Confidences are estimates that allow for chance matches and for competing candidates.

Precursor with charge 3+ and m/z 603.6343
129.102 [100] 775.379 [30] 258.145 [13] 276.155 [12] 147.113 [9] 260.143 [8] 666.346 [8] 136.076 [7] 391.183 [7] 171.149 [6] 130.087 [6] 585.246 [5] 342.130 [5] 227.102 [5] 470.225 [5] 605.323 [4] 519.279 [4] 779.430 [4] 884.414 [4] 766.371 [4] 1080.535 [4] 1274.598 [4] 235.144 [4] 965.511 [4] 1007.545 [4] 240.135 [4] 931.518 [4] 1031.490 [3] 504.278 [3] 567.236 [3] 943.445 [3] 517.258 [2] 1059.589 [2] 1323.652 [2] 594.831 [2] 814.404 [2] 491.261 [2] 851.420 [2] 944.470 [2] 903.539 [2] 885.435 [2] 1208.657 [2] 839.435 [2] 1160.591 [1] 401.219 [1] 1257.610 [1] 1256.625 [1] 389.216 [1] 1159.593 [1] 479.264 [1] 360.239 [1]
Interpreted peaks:
m/z 147.113: y1 +K
m/z 276.155: y2 +E
m/z 391.183: y3 +D
m/z 519.279: y4 +K
m/z 666.346: y5 +F
m/z 779.430: y6 +L
m/z 965.511: y7 +W
m/z 1080.535: y8 +D
m/z 1323.652: y10 +DK
m/z 775.379: y12^2 +PE
m/z 517.258: y12^3
m/z 839.435: y13^2 +K
m/z 260.143: b2 +MK
m/z 129.102: y1-H2O
m/z 130.087: y1-NH3
m/z 258.145: y2-H2O
m/z 766.371: y12-H2O^2
m/z 342.130: PED internal
m/z 470.225: KPED internal
m/z 504.278: LFKD internal
Interpretation: MKPEDKDWLFKDEK (prob. 99%)
Mods: none | Elemental formula: C82H125N19O25S | Theoretical neutral mass: 1807.8815 Da | Error: -0.2 ppm | Explained intensity: 73% | From protein: Ankyrin repeat domain-containing protein 11 (Ankrd11, E9Q4F7) | Protein positions: 707-720

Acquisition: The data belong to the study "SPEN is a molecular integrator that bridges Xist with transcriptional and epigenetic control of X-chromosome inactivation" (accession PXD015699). The sample derives from Mus musculus. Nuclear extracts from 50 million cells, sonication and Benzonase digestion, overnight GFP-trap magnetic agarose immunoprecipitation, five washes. Conditions of this sample: material: nuclear extract; extract: GFP-trap immunoprecipitate. Protein digestion was performed with trypsin. The instrument in this experiment was Q Exactive HF-X; ions were fragmented by HCD.